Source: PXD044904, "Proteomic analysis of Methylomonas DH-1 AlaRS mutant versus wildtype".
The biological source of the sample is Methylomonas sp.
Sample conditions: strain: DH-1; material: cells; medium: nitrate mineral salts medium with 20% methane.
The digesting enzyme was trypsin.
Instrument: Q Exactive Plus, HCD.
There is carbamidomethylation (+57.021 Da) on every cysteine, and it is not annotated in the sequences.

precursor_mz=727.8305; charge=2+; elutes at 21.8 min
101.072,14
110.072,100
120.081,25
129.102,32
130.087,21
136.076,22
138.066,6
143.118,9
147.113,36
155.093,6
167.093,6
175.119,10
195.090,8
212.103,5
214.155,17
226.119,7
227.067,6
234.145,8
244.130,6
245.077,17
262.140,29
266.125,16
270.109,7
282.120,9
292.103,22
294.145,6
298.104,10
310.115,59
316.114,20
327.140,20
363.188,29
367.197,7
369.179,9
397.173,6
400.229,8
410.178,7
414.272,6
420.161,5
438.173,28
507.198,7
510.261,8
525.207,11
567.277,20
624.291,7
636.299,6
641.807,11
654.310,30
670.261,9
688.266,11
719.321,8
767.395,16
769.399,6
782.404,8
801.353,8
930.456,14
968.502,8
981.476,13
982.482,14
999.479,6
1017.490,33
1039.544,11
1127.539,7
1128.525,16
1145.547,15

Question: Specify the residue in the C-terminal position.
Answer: Lysine, i.e. K.

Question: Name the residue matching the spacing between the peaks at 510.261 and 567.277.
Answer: That is a gap of 57.016, so it matches glycine (G) (residue mass 57.021).

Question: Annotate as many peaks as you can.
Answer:
mz,ion
147.113,y1
262.140,y2
363.188,y3
510.261,y4
567.277,y5
654.310,y6
767.395,y7
930.456,y8
1017.490,y9
1145.547,y10
641.807,y11++
310.115,b3
438.173,b4
525.207,b5
688.266,b6
801.353,b7
129.102,y1-H2O
130.087,y1-NH3
244.130,y2-H2O
636.299,y6-H2O
999.479,y9-H2O
1127.539,y10-H2O
1128.525,y10-NH3
292.103,b3-H2O
420.161,b4-H2O
507.198,b5-H2O
670.261,b6-H2O
282.120,a3
410.178,a4
719.321,p-NH3++
167.093,int GH-CO
195.090,int GH
266.125,int HQ
101.072,immonium Q
110.072,immonium H
120.081,immonium F
136.076,immonium Y

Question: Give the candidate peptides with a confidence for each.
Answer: {"DGHQSYLSGFTDK": 0.99}

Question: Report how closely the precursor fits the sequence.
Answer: Calculated m/z 727.8310 implies an error of -0.6 ppm.

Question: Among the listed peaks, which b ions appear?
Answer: b3, b4, b5, b6 and b7.

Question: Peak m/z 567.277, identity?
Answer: The signal at m/z 567.277 is annotated y5: the last 5 residues (GFTDK), charge 1+.

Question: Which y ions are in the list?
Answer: y1, y2, y3, y4, y5, y6, y7, y8, y9, y10 and y11.